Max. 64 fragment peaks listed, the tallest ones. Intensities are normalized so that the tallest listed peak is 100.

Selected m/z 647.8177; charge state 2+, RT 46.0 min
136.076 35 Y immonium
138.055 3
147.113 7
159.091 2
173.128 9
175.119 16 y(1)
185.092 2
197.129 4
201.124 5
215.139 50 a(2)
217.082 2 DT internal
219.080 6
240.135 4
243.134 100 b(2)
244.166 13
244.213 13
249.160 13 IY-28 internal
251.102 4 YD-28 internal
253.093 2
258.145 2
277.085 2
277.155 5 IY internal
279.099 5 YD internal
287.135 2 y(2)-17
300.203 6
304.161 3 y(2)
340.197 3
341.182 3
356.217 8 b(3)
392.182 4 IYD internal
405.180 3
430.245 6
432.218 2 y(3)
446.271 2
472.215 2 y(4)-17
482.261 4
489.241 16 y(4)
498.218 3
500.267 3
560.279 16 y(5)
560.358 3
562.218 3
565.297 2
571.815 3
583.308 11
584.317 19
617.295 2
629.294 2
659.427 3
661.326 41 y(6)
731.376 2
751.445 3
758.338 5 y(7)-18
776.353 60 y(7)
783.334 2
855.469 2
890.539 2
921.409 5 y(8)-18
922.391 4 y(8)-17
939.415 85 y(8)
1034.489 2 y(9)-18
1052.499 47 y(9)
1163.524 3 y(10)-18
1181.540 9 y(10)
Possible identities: {"LEIYDTAGQER": 0.99}
Chemical formula: C55H87N15O21 | Monoisotopic mass: 1293.6201 Da | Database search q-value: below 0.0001 | Protein: Rab family GTPase (EHI_117890, C4LYX3) | Residues: 65-75 | Order not fixed by the main ion series: none

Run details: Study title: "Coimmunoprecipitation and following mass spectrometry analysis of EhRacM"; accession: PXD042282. The specimen is from Entamoeba histolytica HM-1:IMSS. Sample conditions: strain: HM-1:IMSS; material: trophozoites; genotype: HA-EhRacM overexpression; treatment: DSP crosslinking; medium: BIS medium; extract: anti-HA co-immunoprecipitation eluate. Digestion enzyme: trypsin. Instrument: Orbitrap Fusion Lumos.